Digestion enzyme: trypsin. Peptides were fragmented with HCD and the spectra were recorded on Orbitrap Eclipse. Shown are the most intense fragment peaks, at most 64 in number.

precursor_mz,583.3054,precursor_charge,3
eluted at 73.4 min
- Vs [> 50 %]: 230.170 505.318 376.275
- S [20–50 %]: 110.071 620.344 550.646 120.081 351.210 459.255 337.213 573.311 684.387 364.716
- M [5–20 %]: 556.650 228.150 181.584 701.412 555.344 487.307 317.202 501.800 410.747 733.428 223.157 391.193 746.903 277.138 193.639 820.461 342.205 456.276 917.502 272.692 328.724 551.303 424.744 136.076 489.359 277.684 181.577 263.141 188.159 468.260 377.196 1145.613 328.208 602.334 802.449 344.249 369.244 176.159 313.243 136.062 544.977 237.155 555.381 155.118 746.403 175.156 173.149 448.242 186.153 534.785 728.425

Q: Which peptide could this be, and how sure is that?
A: [+229.1629]-RSVEFS[+79.9663]LDEK[+229.1629]
Probability correct: 98%
Other contenders: nothing close

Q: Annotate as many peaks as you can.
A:
- 120.081: F immonium
- 193.639: b1++
- 228.150: b2-H2O++
- 230.170: cleaved tag
- 237.155: b2++
- 277.684: b3-H2O++
- 342.205: b4-H2O++
- 351.210: b4++
- 376.275: y1+
- 424.744: b5++
- 456.276: b2-NH3+
- 459.255: b6-H3PO4++
- 487.307: y2-H2O+
- 505.318: y2+
- 550.646: p-H3PO4+++
- 555.344: b3-NH3+
- 573.311: b8-H3PO4++
- 602.334: y3-H2O+
- 620.344: y3+
- 684.387: b4-NH3+
- 701.412: b4+
- 733.428: y4+
- 802.449: y5-H3PO4+
- 917.502: b6-H3PO4+
- 1145.613: b8-H3PO4+

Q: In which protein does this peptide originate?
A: EELM2 domain-containing protein, putative (PF3D7_1141800, Q8IHU7), residues 312 to 321.